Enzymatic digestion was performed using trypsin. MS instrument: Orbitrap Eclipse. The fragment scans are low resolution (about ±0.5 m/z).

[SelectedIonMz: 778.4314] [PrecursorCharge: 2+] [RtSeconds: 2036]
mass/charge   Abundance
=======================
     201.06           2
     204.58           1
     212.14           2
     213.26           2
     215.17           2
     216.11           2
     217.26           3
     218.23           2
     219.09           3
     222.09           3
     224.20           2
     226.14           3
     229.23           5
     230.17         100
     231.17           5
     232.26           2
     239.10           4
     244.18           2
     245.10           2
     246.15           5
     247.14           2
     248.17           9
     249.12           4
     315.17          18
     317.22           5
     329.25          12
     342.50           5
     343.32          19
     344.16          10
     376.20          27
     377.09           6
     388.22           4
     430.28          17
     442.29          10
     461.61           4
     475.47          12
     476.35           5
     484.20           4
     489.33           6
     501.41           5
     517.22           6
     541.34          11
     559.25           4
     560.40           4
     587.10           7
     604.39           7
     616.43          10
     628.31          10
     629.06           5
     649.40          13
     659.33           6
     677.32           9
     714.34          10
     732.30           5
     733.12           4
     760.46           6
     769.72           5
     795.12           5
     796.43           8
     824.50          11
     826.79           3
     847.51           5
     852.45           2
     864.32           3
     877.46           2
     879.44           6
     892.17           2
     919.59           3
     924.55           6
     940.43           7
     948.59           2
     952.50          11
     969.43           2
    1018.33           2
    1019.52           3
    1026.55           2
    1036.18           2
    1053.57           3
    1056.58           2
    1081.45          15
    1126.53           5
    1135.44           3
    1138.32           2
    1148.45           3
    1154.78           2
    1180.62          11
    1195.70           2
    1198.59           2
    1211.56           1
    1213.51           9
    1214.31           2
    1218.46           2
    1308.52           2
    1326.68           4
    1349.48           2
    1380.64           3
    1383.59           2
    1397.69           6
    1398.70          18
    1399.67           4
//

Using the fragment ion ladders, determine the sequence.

The precursor appears at m/z 778.4314 with charge 2+; its neutral mass is 1554.848 Da.

y-ion ladder, read starting at the C-terminus, from H2O plus a proton (19.018):
y1 376.20: +357.18 = K(+229.16)
y2 475.47: +99.27 = V
y3 604.39: +128.92 = E
y4 732.30: +127.91 = Q
y5 879.44: +147.14 = F
y7 1126.53: +247.09 = a gap, perhaps C(+57.02) + S
y8 1213.51: +86.98 = S
The last y ion falls 342.35 short of MH+, which corresponds to L/I with the terminal +229.16

Stepping through the b ions from the N-terminus, beginning from a proton (1.007):
b1 343.32: +342.31 = L/I with the terminal +229.16
b2 430.28: +86.96 = S
b3 517.22: +86.94 = S
b4 677.32: +160.10 = C(+57.02)
b5 824.50: +147.18 = F
b6 952.50: +128.00 = Q
b7 1081.45: +128.95 = E
b8 1180.62: +99.17 = V
Gap between the last b ion and the whole peptide (MH+, less water): 357.22 = K(+229.16)

matched_peptide = [TMT6plex]-ISSC[Carbamidomethyl]FQEVK[TMT6plex]; calculated_mass = 1554.848 Da. The masses do not tell L from I, so that choice is not read from the ladders.

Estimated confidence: 99%
Annotation:
y1 376.20
b1 343.32
a1 315.17
b2 430.28
b7 1081.45
a4 649.40
y2 475.47
b6 952.50
b5 824.50
b8 1180.62
y4-H2O 714.34
y8 1213.51
b4 677.32
a5 796.43
y3 604.39
y1 iso1 377.09
b3 517.22
a3 489.33
b4-H2O 659.33
y5 879.44
y7 1126.53
y4 732.30
y2 iso1 476.35
y8 iso1 1214.31